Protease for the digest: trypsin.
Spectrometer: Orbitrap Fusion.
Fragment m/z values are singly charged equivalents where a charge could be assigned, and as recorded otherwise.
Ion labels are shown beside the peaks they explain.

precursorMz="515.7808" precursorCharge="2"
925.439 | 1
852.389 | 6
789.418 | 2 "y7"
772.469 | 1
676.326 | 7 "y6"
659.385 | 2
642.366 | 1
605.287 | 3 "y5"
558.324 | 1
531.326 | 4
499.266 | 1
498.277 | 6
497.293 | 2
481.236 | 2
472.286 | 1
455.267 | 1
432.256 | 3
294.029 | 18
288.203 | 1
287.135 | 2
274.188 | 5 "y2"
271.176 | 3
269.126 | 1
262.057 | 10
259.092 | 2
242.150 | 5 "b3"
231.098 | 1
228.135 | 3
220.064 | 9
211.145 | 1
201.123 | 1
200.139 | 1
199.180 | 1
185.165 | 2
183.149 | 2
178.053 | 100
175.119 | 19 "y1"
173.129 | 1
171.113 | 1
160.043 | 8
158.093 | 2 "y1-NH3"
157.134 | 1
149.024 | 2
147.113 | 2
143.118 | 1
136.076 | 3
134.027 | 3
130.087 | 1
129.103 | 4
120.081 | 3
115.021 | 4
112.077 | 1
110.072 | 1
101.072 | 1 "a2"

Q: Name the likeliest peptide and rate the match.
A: AGLIASEDVR
Chance of being right: 0.99

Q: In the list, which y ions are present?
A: y1, y2, y5, y6 and y7.

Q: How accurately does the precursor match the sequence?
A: The calculated m/z comes out at 515.7800, for an error of +1.5 ppm.

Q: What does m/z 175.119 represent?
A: The peak at m/z 175.119 is the ion y1, which here means the last residue (R), charge 1+.